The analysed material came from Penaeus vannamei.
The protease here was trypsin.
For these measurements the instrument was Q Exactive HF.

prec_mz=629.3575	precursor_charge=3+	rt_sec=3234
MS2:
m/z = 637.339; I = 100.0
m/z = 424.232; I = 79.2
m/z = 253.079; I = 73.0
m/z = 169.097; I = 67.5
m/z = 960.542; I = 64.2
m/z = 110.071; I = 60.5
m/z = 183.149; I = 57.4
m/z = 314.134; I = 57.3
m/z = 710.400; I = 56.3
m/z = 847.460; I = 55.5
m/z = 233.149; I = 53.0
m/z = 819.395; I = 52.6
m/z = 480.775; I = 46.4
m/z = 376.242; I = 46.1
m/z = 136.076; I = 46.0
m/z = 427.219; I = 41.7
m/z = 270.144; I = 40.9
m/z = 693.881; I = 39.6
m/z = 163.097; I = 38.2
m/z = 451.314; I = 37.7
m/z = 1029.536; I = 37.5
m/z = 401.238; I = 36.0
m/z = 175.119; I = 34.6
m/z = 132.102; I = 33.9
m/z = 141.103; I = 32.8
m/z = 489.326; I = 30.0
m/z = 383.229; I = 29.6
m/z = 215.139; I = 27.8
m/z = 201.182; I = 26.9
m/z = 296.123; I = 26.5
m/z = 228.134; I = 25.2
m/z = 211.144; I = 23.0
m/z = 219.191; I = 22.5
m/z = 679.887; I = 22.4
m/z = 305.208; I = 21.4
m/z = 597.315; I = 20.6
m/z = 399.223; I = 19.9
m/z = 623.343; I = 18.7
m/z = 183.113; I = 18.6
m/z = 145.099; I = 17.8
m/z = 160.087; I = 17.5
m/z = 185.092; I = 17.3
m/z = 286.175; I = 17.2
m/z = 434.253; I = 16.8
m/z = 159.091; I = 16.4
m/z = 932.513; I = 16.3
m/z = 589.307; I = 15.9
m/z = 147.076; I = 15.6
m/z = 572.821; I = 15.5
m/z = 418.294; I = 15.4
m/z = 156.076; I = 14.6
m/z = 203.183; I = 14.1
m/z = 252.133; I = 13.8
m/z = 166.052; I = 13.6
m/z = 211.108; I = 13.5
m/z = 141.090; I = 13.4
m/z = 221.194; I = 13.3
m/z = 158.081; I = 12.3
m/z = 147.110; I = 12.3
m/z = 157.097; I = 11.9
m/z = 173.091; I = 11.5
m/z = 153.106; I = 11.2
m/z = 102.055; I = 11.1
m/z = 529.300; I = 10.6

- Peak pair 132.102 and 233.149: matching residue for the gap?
  Gap of 101.047 observed, consistent with residue mass 101.048 for threonine (T).

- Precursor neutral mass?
  1885.051 Da, which is the difference m/z − 1.00728 multiplied by 3.

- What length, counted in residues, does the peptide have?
  The peptide is 14 residues long.

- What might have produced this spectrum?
  [iTRAQ8plex]-EYLHLPSEIVPATL
Chance of being right: 99%

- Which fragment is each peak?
  132.102  y1
233.149  y2
401.238  y4
434.253  b1
597.315  b2
710.400  b3
847.460  b4
424.232  b4^2
960.542  b5
480.775  b5^2
529.300  b6^2
572.821  b7^2
637.339  b8^2
693.881  b9^2
215.139  y2-H2O
286.175  y3-H2O
383.229  y4-H2O
141.103  internal-PA-CO
157.097  internal-PS-CO
169.097  internal-PA
173.091  internal-AT
183.149  internal-LP-CO
185.092  internal-PS
211.144  internal-LP
252.133  internal-PAT-H2O
270.144  internal-PAT
296.123  internal-PSE-H2O
314.134  internal-PSE
427.219  internal-LPSE
102.055  imm(E)
110.071  imm(H)
136.076  imm(Y)

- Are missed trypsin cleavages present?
  Missed cleavages: none.

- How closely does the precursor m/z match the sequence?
  Expected m/z 629.3574; deviation +0.2 ppm.

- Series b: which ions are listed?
  b1, b2, b3, b4, b5, b6, b7, b8 and b9.

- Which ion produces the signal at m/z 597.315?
  Ion b2 is the peak at m/z 597.315: the first 2 residues (EY), charge 1+.